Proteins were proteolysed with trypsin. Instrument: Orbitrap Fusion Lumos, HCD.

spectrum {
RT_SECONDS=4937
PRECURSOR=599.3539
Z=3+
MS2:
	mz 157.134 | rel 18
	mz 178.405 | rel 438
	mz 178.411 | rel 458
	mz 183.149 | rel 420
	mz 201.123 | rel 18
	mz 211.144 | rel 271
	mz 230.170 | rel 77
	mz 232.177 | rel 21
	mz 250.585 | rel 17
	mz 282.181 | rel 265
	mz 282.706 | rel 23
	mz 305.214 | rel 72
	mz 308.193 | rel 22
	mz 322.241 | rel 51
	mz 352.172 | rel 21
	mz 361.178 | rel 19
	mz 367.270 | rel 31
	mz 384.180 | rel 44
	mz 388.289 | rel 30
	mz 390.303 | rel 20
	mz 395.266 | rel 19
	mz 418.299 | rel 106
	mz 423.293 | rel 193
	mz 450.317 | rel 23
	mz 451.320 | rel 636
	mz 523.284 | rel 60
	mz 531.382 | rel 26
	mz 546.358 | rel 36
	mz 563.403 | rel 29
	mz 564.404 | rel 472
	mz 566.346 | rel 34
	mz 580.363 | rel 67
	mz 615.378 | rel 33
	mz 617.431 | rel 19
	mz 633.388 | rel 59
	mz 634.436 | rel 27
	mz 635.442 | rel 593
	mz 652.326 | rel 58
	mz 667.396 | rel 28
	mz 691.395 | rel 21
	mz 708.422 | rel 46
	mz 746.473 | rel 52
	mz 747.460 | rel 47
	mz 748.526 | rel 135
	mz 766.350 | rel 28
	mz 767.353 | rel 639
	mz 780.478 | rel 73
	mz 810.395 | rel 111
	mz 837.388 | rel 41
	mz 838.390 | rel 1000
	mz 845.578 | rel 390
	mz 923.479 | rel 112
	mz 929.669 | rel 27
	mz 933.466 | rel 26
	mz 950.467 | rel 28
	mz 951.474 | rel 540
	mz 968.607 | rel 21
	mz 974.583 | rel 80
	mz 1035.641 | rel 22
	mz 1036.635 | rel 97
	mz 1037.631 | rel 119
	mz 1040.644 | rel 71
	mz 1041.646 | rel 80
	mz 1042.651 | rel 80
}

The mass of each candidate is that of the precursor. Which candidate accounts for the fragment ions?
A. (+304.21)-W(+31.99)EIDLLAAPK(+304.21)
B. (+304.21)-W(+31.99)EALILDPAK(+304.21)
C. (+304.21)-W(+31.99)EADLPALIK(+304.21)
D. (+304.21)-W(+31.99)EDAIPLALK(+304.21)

Chosen: D ((+304.21)-W(+31.99)EDAIPLALK(+304.21)). How many b and y ions does each candidate match? 3 for A, 3 for B, 10 for C and 12 for D.

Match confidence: 0.90
What each peak is:
183.149: int. IP-CO
211.144: int. IP
282.181: int. AIP
282.706: y2^2
305.214: tag ion
395.266: int. AIPL
423.293: y5^2
451.320: y1
523.284: b1
564.404: y2
617.431: y3-H2O
635.442: y3
652.326: b2
748.526: y4
767.353: b3
810.395: a4
838.390: b4
845.578: y5
923.479: a5
933.466: b5-H2O
951.474: b5